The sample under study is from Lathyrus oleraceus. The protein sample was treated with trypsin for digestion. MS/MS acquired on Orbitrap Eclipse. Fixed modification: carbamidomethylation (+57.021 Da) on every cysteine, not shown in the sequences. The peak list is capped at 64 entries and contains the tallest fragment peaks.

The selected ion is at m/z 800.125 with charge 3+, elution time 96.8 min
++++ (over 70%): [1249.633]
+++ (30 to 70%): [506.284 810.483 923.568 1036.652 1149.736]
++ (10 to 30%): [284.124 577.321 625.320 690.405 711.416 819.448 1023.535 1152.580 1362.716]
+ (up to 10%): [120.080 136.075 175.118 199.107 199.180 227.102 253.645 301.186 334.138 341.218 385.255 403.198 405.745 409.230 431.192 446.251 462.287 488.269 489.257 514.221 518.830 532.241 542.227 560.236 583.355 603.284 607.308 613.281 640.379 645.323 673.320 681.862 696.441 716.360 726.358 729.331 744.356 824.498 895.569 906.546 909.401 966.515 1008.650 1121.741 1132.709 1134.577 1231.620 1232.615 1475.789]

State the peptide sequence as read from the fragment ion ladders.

Converting the precursor at m/z 800.125 (3+) to neutral mass gives 2397.353 Da.

y fragments, read from the C-terminus, starting with one water and one proton (19.018):
y1 175.118: +156.100 = R
y3 409.230: +234.112 = possibly A + Y, or F + S, or H + P
y4 506.284: +97.054 = P
y5 577.321: +71.037 = A
y6 690.405: +113.084 = L/I
y7 819.448: +129.043 = E
y8 966.515: +147.067 = F
y9 1023.535: +57.020 = G
y10 1152.580: +129.045 = E
y11 1249.633: +97.053 = P
y12 1362.716: +113.083 = L/I
y13 1475.789: +113.073 = L/I
The last y ion falls 922.57 short of MH+, which corresponds to a gap of unknown composition

b ladder, starting at 1.007 for a proton, read from the N-terminus:
b ion 583.355: +582.348 = a gap of unknown composition
b ion 640.379: +57.024 = G
b ion 711.416: +71.037 = A
b ion 810.483: +99.067 = V
b ion 923.568: +113.085 = L/I
b ion 1036.652: +113.084 = L/I
b ion 1149.736: +113.084 = L/I

Result: <gap 582.348>GAVLLLPEGFELAP<gap 234.112>R, incomplete where a mass is shown. Each L may be isoleucine.

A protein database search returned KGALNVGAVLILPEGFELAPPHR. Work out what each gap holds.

KGALNV accounts for the 582.348 gap (calc. 582.349).
PH accounts for the 234.112 gap (calc. 234.112).
Total: 2397.353 Da calculated, 2397.353 Da from the precursor.

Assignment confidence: high, 99%
Marked peaks: 1249.633 y11 | 923.568 b10 | 506.284 y4 | 1036.652 b11 | 810.483 b9 | 1149.736 b12 | 1023.535 y9 | 625.320 y11++ | 577.321 y5 | 690.405 y6 | 711.416 b8 | 819.448 y7 | 1152.580 y10 | 284.124 int(PEG) | 1362.716 y12 | 560.236 int(PEGFE) | 227.102 int(PE) | 462.287 b10++ | 966.515 y8 | 673.320 int(PEGFEL) | 405.745 b9++ | 489.257 y4-NH3 | 175.118 y1 | 199.107 int(PE-CO) | 431.192 int(PEGF) | 681.862 y12++ | 409.230 y3 | 583.355 b6 | 120.080 b3-H2O++ | 1232.615 y11-NH3 | 253.645 y4++ | 895.569 a10 | 1121.741 a12 | 518.830 b11++ | 1231.620 y11-H2O | 1008.650 a11 | 906.546 b10-NH3 | 1132.709 b12-NH3 | 488.269 y4-H2O | 1475.789 y13 | 640.379 b7 | 334.138 int(EGF) | 1134.577 y10-H2O | 341.218 int(GAVL)